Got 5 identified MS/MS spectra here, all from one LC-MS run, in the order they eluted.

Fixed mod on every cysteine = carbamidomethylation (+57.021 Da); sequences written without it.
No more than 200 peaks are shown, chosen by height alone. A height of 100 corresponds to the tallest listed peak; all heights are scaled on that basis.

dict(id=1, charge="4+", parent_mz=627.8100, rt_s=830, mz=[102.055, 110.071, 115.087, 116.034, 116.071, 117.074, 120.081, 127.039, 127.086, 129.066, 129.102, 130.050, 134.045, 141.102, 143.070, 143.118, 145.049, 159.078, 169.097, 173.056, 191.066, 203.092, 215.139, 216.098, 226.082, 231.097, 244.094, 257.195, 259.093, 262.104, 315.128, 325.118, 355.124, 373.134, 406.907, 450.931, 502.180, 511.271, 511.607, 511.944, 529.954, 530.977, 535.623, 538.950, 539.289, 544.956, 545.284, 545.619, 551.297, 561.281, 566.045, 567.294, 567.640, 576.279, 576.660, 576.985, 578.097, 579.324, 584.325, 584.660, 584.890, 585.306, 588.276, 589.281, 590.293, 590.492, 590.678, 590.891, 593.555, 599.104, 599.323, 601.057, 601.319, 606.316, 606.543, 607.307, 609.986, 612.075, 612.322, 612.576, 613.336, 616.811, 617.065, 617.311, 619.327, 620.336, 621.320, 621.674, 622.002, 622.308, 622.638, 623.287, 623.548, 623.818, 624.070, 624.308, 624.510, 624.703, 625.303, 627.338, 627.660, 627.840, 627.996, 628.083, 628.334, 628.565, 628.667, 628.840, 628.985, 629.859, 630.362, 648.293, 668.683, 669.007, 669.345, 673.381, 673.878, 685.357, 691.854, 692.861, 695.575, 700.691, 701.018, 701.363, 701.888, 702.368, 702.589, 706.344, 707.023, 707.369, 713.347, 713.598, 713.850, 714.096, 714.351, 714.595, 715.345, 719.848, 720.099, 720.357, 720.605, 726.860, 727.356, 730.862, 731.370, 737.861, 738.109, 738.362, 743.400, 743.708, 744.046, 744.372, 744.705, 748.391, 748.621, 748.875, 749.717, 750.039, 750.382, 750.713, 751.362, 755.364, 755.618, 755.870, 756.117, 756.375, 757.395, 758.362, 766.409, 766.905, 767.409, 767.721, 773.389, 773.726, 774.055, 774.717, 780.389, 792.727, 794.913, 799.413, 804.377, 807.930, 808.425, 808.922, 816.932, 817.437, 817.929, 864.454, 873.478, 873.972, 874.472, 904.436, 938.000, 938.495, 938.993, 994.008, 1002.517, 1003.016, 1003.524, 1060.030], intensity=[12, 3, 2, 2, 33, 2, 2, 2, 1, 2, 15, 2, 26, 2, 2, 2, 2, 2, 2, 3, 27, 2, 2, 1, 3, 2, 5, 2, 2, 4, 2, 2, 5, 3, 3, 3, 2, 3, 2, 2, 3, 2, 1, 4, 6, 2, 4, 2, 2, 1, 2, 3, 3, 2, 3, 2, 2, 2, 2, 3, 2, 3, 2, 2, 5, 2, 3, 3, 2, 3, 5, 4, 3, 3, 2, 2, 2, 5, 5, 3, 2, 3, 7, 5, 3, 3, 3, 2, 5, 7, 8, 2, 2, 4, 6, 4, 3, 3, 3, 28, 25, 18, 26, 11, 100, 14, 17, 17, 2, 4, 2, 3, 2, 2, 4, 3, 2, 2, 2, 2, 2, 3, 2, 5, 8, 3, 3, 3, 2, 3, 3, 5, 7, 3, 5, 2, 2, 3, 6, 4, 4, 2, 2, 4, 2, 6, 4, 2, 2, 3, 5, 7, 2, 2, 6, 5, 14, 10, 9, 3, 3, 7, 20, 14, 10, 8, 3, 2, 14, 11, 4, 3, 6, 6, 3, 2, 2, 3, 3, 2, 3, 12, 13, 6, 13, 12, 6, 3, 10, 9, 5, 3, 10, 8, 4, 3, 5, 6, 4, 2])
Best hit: KKKASKTAENATSGETLEENEAGD - 0.99
Bonds covered: 12 of 23 | Protein: Proliferation-associated protein 2G4 (PA2G4, Q9UQ80) | Order not fixed by the main ion series: K3-T12, N20-E21
Interpreted peaks:
134.05: y1
191.07: y2
262.10: y3
257.20: b2
129.10: b2^2
629.86: b12^2
673.38: b13^2
701.89: b14^2
766.41: b15^2
511.27: b15^3
816.93: b16^2
544.96: b16^3
873.48: b17^2
938.00: b18^2
1002.52: b19^2
668.68: b19^3
749.72: b21^3
773.39: b22^3
116.03: y1-H2O
173.06: y2-H2O
244.09: y3-H2O
373.13: y4-H2O
757.40: b15-H2O^2
807.93: b16-H2O^2
994.01: b19-NH3^2
623.55: precursor-NH3^4
315.13: internal-AEN
502.18: internal-EENE
102.06: Imm-E
511.61: b15^3 M+1
511.94: b15^3 M+2
630.36: b12^2 M+1
673.88: b13^2 M+1
766.91: b15^2 M+1
767.41: b15^2 M+2
773.73: b22^3 M+1
774.06: b22^3 M+2
808.43: b16-H2O^2 M+1
808.92: b16-H2O^2 M+2
817.44: b16^2 M+1
873.97: b17^2 M+1
874.47: b17^2 M+2
938.50: b18^2 M+1
938.99: b18^2 M+2
1003.02: b19^2 M+1
1003.52: b19^2 M+2

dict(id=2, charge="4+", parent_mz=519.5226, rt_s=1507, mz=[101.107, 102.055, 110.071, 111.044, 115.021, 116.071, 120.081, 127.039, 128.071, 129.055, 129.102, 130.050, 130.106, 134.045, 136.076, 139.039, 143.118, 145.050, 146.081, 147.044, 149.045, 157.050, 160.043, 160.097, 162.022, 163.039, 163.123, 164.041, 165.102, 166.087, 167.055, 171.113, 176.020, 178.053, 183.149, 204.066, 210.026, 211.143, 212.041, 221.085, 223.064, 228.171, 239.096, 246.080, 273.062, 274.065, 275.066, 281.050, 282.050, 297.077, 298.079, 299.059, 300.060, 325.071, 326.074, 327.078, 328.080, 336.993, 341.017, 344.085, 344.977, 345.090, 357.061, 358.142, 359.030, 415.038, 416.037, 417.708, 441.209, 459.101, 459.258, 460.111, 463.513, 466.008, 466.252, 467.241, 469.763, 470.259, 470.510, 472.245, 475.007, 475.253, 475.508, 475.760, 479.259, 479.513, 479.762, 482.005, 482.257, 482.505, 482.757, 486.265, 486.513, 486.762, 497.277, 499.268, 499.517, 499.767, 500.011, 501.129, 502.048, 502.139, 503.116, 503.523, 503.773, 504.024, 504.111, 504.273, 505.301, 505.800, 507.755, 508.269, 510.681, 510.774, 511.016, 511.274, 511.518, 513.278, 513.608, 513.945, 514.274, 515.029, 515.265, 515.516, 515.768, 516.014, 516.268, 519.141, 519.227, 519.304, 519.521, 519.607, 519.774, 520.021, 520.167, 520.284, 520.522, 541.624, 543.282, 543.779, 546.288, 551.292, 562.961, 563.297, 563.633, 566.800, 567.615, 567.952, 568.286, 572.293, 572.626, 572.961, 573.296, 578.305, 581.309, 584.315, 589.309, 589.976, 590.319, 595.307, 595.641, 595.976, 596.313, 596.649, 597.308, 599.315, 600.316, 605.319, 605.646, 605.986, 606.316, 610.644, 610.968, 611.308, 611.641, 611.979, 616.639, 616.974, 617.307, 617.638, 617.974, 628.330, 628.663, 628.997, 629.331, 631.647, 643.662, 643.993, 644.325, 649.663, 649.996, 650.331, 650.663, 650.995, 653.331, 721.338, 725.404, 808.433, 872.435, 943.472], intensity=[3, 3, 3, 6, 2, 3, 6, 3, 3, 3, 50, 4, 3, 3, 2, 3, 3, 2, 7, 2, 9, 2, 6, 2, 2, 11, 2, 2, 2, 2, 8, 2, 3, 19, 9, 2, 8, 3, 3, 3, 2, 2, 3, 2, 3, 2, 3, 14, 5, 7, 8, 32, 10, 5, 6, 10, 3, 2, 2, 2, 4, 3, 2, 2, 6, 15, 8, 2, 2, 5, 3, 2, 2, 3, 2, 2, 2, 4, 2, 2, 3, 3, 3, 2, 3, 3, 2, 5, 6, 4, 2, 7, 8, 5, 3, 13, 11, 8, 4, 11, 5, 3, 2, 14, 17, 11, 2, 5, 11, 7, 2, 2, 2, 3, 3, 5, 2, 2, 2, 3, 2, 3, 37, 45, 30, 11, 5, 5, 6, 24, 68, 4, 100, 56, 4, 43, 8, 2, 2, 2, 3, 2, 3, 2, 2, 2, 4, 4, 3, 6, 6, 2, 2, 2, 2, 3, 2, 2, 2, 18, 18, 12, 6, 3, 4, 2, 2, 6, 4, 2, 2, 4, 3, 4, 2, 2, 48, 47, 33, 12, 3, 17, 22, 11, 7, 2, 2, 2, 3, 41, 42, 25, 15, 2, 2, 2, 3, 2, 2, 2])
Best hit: KVFGRCELAAAM[+15.9949]KRHGLD - 0.90
Bonds covered: 11 of 17 | Protein: Lysozyme C (LYZ, P00698) | Order not fixed by the main ion series: G4-L8, H15-L17
Interpreted peaks:
134.05: y1
441.21: y4
597.31: y5
725.40: y6
872.44: y7
943.47: y8
472.25: y8^2
507.76: y9^2
543.28: y10^2
567.62: y15^3
616.64: y16^3
649.66: y17^3
228.17: b2
566.80: b10^2
475.76: y9-CH4SO^2
211.14: b2-NH3
101.11: a1
503.52: precursor-CH4SO^4
515.27: precursor-NH3^4
519.52: precursor^4
102.06: Imm-E
110.07: Imm-H
120.08: Imm-F
503.77: precursor-CH4SO^4 M+1
504.02: precursor-CH4SO^4 M+2
504.27: precursor-CH4SO^4 M+3
515.52: precursor-NH3^4 M+1
515.77: precursor-NH3^4 M+2
516.01: precursor-NH3^4 M+3
519.77: precursor^4 M+1
520.02: precursor^4 M+2
543.78: y10^2 M+1
567.95: y15^3 M+1
568.29: y15^3 M+2
616.97: y16^3 M+1
617.31: y16^3 M+2
617.64: y16^3 M+3
650.00: y17^3 M+1
650.33: y17^3 M+2
650.66: y17^3 M+3

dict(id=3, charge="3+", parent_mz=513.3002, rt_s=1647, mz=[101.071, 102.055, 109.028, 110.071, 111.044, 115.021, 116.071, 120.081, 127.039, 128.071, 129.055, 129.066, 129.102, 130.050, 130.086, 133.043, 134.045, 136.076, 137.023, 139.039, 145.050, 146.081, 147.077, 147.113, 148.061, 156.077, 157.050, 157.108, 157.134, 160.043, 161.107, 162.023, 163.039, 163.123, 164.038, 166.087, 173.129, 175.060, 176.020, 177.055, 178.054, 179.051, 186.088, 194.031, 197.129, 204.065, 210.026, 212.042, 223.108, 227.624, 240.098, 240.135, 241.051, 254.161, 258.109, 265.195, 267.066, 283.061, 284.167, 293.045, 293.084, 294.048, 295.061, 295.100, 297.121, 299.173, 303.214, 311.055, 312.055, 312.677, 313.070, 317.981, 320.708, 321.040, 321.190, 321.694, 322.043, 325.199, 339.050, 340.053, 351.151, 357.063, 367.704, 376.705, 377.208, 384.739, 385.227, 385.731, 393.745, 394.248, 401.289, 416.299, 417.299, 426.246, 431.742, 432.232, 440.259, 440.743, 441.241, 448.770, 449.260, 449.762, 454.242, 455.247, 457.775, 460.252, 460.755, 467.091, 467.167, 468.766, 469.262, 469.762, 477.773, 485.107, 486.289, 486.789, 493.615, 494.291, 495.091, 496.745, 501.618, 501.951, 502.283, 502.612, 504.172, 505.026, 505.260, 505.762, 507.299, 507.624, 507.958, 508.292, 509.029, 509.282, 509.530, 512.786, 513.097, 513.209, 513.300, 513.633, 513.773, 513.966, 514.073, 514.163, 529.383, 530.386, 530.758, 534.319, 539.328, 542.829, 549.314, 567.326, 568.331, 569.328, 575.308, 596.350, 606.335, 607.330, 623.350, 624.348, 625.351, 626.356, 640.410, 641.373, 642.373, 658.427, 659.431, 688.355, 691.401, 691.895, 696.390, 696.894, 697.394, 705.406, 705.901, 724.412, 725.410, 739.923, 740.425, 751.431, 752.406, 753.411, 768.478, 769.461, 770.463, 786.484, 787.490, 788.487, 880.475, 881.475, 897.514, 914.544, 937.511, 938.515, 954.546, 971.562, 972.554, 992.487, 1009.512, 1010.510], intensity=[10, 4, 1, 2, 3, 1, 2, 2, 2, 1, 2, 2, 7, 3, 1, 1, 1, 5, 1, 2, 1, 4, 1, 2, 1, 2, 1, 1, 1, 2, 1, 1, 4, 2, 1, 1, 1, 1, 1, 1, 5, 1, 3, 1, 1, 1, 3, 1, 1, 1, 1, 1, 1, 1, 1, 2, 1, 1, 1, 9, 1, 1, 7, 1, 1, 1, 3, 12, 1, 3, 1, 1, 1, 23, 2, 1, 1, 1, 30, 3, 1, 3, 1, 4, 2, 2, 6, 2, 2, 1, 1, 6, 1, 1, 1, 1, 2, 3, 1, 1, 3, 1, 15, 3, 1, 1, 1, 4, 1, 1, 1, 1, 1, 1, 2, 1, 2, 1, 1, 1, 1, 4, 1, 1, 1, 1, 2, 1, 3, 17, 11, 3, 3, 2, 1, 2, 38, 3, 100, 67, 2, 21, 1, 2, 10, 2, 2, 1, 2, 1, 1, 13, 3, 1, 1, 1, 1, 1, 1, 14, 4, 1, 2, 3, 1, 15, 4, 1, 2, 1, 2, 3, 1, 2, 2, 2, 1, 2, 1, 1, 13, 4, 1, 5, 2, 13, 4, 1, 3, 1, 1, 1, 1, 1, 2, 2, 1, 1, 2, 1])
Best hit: RPAELGQQELLRK - 0.99
Bonds covered: 12 of 12 | Protein: Heparan sulfate glucosamine 3-O-sulfotransferase 1 (HS3ST1, O14792) | Order not fixed by the main ion series: none
Interpreted peaks:
147.11: y1
303.21: y2
416.30: y3
529.38: y4
265.20: y4^2
658.43: y5
786.48: y6
393.75: y6^2
914.54: y7
457.78: y7^2
971.56: y8
486.29: y8^2
542.83: y9^2
691.40: y12^2
254.16: b2
325.20: b3
454.24: b4
227.62: b4^2
567.33: b5
284.17: b5^2
624.35: b6
312.68: b6^2
752.41: b7
376.71: b7^2
1009.51: b9
505.26: b9^2
696.39: b12^2
129.10: y1-H2O
130.09: y1-NH3
640.41: y5-H2O
320.71: y5-H2O^2
768.48: y6-H2O
769.46: y6-NH3
384.74: y6-H2O^2
897.51: y7-NH3
448.77: y7-H2O^2
449.26: y7-NH3^2
954.55: y8-NH3
477.77: y8-NH3^2
534.32: y9-NH3^2
549.31: b5-H2O
606.34: b6-H2O
367.70: b7-H2O^2
992.49: b9-NH3
496.75: b9-NH3^2
426.25: a4
539.33: a5
596.35: a6
724.41: a7
507.30: precursor-H2O^3
507.62: precursor-NH3^3
513.30: precursor^3
186.09: internal-GQ
240.10: internal-QE-H2O
258.11: internal-QE
299.17: internal-LGQ
101.07: Imm-Q
102.06: Imm-E
377.21: b7^2 M+1
394.25: y6^2 M+1
417.30: y3 M+1
449.76: y7-NH3^2 M+1
455.25: b4 M+1
486.79: y8^2 M+1
505.76: b9^2 M+1
507.96: precursor-NH3^3 M+1
508.29: precursor-NH3^3 M+2
513.63: precursor^3 M+1
513.97: precursor^3 M+2
530.39: y4 M+1
568.33: b5 M+1
625.35: b6 M+1
626.36: b6 M+2
659.43: y5 M+1
696.89: b12^2 M+1
697.39: b12^2 M+2
725.41: a7 M+1
753.41: b7 M+1
770.46: y6-NH3 M+1
787.49: y6 M+1
788.49: y6 M+2
1010.51: b9 M+1

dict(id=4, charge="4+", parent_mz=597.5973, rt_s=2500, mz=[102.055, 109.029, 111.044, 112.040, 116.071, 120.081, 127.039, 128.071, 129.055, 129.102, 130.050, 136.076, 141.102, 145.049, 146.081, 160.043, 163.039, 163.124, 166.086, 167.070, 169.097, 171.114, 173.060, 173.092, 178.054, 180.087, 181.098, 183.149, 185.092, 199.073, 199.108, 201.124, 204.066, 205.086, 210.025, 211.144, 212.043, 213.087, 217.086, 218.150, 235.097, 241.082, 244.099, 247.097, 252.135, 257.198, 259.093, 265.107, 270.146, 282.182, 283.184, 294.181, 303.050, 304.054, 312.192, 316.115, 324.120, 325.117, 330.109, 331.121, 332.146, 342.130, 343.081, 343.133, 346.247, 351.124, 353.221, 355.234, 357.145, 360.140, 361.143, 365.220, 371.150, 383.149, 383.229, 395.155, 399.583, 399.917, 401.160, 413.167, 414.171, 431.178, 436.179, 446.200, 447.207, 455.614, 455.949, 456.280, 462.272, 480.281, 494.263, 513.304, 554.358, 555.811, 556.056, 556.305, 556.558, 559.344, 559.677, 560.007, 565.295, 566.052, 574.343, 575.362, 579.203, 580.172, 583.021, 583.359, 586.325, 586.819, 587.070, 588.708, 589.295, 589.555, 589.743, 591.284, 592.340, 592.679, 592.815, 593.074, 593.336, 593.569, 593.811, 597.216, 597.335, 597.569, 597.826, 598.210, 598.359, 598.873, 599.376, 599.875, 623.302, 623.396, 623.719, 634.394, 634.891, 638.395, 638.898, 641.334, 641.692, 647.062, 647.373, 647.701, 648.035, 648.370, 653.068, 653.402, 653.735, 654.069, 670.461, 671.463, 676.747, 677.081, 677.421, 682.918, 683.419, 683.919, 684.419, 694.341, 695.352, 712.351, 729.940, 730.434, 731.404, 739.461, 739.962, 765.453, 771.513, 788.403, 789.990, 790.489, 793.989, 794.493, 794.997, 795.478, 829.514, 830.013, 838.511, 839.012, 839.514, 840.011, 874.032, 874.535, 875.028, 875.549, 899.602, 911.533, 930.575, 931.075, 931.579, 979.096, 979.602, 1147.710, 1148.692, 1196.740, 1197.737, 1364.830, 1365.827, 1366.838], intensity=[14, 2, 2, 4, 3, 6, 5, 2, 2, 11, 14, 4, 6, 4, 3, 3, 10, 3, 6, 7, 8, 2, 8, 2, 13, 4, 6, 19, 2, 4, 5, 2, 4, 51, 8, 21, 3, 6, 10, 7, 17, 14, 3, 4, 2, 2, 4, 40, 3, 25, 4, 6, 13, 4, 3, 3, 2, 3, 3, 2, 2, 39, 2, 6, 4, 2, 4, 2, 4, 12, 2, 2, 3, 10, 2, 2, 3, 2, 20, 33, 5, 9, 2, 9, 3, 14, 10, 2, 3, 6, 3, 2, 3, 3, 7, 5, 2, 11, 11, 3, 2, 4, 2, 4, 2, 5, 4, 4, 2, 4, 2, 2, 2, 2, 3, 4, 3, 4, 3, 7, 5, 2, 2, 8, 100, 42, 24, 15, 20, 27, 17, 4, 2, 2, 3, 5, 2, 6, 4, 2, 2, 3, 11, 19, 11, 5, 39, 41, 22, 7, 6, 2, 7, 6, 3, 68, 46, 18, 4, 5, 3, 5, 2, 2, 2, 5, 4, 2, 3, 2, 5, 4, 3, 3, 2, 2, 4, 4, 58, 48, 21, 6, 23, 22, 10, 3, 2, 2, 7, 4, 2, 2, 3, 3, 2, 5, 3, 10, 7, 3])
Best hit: [+42.0106]-SETAPLAPTIPAPAEKTPVKKKA - 0.99
Bonds covered: 17 of 22 | Protein: Histone H1.3 (H1-3, P16402) | Order not fixed by the main ion series: P13-E15, P18-K20, K22-A23
Interpreted peaks:
218.15: y2
346.25: y3
670.46: y6
771.51: y7
899.60: y8
1196.74: y11
399.58: y11^3
634.39: y12^2
1364.83: y13
682.92: y13^2
455.61: y13^3
739.46: y14^2
789.99: y15^2
838.51: y16^2
559.34: y16^3
874.03: y17^2
583.02: y17^3
930.58: y18^2
979.10: y19^2
653.07: y19^3
676.75: y20^3
130.05: b1
259.09: b2
360.14: b3
431.18: b4
712.35: b7
201.12: y2-NH3
241.08: b2-H2O
342.13: b3-H2O
413.17: b4-H2O
623.30: b6-H2O
694.34: b7-H2O
102.06: a1
332.15: a3
593.34: precursor-NH3^4
141.10: internal-AP-CO
169.10: internal-AP
171.11: internal-PT-CO
173.09: internal-TA
181.10: internal-PT-H2O
183.15: internal-PL-CO
199.11: internal-PT
211.14: internal-PL
252.14: internal-TAP-H2O
257.20: internal-KK
270.15: internal-TAP
282.18: internal-APL
294.18: internal-PTI-H2O
312.19: internal-PTI
353.22: internal-APLA
383.23: internal-TAPL
480.28: internal-PLAPT
283.18: internal-APL M+1
343.13: b3-H2O M+1
361.14: b3 M+1
399.92: y11^3 M+1
414.17: b4-H2O M+1
455.95: y13^3 M+1
456.28: y13^3 M+2
559.68: y16^3 M+1
560.01: y16^3 M+2
583.36: y17^3 M+1
634.89: y12^2 M+1
653.40: y19^3 M+1
653.74: y19^3 M+2
654.07: y19^3 M+3
671.46: y6 M+1
677.08: y20^3 M+1
677.42: y20^3 M+2
683.42: y13^2 M+1
683.92: y13^2 M+2
684.42: y13^2 M+3
739.96: y14^2 M+1
790.49: y15^2 M+1
839.01: y16^2 M+1
839.51: y16^2 M+2
840.01: y16^2 M+3
874.54: y17^2 M+1
931.08: y18^2 M+1
931.58: y18^2 M+2
979.60: y19^2 M+1
1197.74: y11 M+1
1365.83: y13 M+1
1366.84: y13 M+2

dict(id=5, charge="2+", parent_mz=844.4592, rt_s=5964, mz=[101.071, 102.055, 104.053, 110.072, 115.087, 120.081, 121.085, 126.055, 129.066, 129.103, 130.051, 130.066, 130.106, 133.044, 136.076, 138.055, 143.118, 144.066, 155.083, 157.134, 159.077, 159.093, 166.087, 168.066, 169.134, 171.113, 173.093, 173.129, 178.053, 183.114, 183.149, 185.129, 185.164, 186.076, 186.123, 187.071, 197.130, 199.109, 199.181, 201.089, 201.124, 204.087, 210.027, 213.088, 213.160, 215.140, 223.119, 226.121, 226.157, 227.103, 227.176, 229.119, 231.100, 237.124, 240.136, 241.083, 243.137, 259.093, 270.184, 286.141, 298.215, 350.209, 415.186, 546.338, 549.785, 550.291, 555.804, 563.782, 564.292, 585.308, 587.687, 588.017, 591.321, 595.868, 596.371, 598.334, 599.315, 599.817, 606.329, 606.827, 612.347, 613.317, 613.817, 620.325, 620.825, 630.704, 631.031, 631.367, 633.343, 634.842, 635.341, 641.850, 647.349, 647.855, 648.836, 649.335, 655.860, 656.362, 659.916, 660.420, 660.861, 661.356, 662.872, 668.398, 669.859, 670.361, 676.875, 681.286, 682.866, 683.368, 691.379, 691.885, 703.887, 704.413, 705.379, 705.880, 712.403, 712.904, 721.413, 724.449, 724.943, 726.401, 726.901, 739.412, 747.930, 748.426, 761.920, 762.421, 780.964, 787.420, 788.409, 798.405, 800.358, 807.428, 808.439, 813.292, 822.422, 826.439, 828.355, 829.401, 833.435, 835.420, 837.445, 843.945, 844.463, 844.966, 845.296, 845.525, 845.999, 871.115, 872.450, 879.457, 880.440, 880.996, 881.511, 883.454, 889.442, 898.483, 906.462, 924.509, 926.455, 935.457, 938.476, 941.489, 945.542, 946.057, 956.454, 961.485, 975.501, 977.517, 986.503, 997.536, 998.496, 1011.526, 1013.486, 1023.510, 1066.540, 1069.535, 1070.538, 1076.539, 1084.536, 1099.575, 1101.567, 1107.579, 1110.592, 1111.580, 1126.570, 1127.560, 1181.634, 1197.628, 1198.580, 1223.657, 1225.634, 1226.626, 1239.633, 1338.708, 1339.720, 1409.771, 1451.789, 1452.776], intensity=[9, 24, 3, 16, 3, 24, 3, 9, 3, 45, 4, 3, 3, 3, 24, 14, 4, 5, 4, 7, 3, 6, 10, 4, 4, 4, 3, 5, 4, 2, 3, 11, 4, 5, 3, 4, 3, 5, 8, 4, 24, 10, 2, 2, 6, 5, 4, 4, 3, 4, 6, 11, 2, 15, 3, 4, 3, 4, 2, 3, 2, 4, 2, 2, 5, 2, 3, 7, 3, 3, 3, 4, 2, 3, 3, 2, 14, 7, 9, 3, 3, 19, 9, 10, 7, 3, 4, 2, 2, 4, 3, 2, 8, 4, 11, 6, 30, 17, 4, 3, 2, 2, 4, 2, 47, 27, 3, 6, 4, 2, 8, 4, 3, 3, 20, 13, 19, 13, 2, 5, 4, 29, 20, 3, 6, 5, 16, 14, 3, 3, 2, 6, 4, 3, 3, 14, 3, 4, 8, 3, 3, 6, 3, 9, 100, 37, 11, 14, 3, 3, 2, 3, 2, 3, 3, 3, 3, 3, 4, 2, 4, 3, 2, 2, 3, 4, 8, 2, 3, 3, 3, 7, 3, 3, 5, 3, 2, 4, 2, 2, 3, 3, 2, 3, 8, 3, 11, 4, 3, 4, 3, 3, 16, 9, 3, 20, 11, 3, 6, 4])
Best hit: DLGEEHFKGLVLIAF - 0.99
Bonds covered: 11 of 14 | Protein: Albumin (ALB, P02769) | Order not fixed by the main ion series: D1-L2, E5-H6, G9-L10
Interpreted peaks:
166.09: y1
237.12: y2
350.21: y3
229.12: b2
286.14: b3
415.19: b4
681.29: b6
828.36: b7
956.45: b8
563.78: b10^2
1225.63: b11
613.32: b11^2
1338.71: b12
669.86: b12^2
1451.79: b13
726.40: b13^2
761.92: b14^2
201.12: a2
800.36: a7
1197.63: a11
844.46: precursor^2
270.18: internal-GLV
298.22: internal-LIA
102.06: Imm-E
110.07: Imm-H
120.08: Imm-F
121.09: Imm-F M+1
613.82: b11^2 M+1
670.36: b12^2 M+1
726.90: b13^2 M+1
762.42: b14^2 M+1
844.97: precursor^2 M+1
1226.63: b11 M+1
1339.72: b12 M+1

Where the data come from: The sample was sourced from Homo sapiens. Human ileum-derived organoids with doxycycline-inducible NEUROG3 were differentiated into enteroendocrine cells to study prohormone processing. CRISPR-Cas9 knockouts of hormone-processing proteases (PCSK1, PCSK2, PCSK1/PCSK2, CPE, CPB1 and others) were compared with parental and wild-type sibling clones by peptidomics of intracellular lysates and stimulated secretomes, in technical triplicates. Lysates: urea lysis, methanol/chloroform peptide extraction; supernatants acidified. Reduction/alkylation, Oasis HLB SPE. Nano-LC C18 (Poroshell 50 cm), 95 min gradient, Orbitrap Exploris 480 DDA, stepped HCD. Experimental condition: genotype: CPE knockout. No digest: the peptides were measured without adding a protease. MS used: Orbitrap Exploris 480.